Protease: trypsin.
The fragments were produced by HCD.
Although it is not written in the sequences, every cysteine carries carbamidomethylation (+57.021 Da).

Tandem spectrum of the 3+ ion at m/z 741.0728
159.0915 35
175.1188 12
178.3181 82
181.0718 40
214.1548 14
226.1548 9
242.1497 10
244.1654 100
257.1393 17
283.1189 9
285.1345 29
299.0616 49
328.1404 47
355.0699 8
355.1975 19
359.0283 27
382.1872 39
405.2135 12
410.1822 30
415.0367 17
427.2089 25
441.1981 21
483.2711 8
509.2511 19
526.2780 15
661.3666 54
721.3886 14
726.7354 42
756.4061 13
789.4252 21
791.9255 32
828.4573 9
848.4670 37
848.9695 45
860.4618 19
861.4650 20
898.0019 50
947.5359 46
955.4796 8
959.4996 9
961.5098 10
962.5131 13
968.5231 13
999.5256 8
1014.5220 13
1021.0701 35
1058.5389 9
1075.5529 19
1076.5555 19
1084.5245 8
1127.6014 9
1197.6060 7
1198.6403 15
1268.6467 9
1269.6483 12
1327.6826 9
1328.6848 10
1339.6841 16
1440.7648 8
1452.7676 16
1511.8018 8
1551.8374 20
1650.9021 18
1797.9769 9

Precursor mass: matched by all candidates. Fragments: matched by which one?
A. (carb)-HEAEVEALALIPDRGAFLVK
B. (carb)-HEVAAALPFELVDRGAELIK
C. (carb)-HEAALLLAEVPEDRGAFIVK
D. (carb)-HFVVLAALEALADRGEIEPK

D, sequence (carb)-HFVVLAALEALADRGEIEPK. b and y ions matched to peaks: 2 for A, 2 for B, 2 for C and 18 for D.

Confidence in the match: 0.90
Assigned peaks: 244.17 = y2 | 898.00 = y17(2+) | 328.14 = b2 | 947.54 = y18(2+) | 848.97 = y16(2+) 13C | 181.07 = b1 | 848.47 = y16(2+) | 1021.07 = y19(2+) | 791.93 = y15(2+) | 427.21 = b3 | 355.20 = y3-18 | 1198.64 = y11 | 526.28 = b4 | 756.41 = y14(2+) | 1014.52 = y9 | 1328.68 = y12 13C | 1127.60 = y10 | 828.46 = y7 | 1327.68 = y12 | 226.15 = y2-18 | 1511.80 = y14 | 1440.76 = y13